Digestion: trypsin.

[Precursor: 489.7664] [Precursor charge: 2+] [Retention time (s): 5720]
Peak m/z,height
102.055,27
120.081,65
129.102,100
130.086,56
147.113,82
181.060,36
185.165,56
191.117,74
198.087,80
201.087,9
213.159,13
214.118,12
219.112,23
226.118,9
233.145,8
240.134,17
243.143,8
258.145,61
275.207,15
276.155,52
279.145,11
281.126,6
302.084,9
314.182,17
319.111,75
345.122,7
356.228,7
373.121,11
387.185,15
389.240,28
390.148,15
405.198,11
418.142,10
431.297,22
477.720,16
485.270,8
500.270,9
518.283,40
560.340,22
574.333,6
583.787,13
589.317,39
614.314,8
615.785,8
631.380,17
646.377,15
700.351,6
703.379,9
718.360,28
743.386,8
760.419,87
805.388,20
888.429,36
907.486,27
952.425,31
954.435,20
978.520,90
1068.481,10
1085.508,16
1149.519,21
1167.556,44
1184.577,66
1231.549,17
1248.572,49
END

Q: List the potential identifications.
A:
1. AFNKIEEK (prob. 99%)

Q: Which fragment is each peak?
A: 102.06 [E immonium], 120.08 [F immonium], 129.10 [y1-H2O], 130.09 [y1-NH3], 147.11 [y1], 191.12 [a2], 219.11 [b2], 258.15 [y2-H2O], 276.16 [y2], 356.23 [int(NKI)], 387.19 [y3-H2O], 405.20 [y3], 485.27 [int(NKIE)], 500.27 [y4-H2O], 518.28 [y4], 574.33 [b5], 646.38 [y5], 703.38 [b6], 743.39 [y6-NH3], 760.42 [y6], 907.49 [y7], 978.52 [precursor]

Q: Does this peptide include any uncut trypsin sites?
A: 1 in total, after K4.

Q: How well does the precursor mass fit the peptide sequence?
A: Computed m/z 489.7664, giving +0.1 ppm error.